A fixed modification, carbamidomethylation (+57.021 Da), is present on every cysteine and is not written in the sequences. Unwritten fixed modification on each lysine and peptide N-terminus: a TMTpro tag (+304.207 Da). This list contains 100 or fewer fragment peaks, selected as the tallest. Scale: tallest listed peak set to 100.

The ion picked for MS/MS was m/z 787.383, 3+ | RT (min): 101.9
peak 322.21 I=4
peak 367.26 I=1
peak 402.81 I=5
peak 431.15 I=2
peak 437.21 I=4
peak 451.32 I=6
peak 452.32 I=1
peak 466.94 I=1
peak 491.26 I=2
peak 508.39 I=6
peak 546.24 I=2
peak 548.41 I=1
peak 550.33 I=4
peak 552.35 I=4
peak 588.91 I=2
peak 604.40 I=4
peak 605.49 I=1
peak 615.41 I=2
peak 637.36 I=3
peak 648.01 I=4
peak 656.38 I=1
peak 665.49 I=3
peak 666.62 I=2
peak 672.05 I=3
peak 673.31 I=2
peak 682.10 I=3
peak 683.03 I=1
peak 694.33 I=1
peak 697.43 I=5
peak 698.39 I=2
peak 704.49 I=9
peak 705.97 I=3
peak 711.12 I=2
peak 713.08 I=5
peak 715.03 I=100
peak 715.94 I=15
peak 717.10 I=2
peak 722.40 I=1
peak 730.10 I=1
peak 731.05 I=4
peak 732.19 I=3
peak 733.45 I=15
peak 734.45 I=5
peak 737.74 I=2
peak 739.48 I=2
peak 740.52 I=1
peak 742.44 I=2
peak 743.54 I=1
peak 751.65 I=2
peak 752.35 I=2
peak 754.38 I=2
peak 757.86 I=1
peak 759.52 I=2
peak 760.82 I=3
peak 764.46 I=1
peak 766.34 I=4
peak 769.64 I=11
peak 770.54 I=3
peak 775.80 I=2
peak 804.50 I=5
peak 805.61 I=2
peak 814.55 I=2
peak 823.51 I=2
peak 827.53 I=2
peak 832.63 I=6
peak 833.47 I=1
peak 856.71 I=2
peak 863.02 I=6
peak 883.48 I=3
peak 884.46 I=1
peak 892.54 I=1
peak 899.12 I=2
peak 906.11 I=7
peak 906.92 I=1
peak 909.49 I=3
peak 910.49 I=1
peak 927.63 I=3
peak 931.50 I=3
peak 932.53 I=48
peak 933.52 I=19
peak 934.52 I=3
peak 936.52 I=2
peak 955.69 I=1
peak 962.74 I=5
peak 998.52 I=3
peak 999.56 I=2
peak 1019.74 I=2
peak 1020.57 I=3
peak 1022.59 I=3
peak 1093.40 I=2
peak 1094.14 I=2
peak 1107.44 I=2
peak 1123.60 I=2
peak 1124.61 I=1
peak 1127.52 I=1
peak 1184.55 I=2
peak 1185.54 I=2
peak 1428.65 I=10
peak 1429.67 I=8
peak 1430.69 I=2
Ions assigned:
322.21	y2 +FR
437.21	y3 +D
550.33	y4 +L
697.43	y5 +F
883.48	y6 +W
998.52	y7 +D
1184.55	y9 +GE
1428.65	y11 +PM(ox)
715.03	y11^2
814.55	y13^2 +AQ
604.40	b2 +WL
733.45	b3 +E
804.50	b4 +A
932.53	b5 +Q
906.11	b12^2
823.51	b11-H2O^2
605.49	b2+i
698.39	y5+i
734.45	b3+i
805.61	b4+i
884.46	y6+i
933.52	b5+i
999.56	y7+i
1185.54	y9+i
1429.67	y11+i
Proposed peptide: WLEAQPM(ox)GEDWFLDFR
Estimated confidence: firm, 99%
Modifications: oxidation on M7
Calculated monoisotopic mass: 2359.1268 Da
Intensity explained: 56%
Backbone bonds with an ion: 11 of 15
Order not shown by the fragments: W1-L2, P6-M7, G8-E9, F15-R16

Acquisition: The analysed material came from Homo sapiens. The sample: material: retina (macular punch inferior to fovea); mixed in multiplex: post-mortem interval 12 h and 18 h, 7 donors; fraction: high pH fraction 27% acetonitrile. Cleavage enzyme: trypsin. Spectra were recorded on Orbitrap Eclipse using CID fragmentation. Fragments were measured at unit resolution, so match them within 0.5 m/z.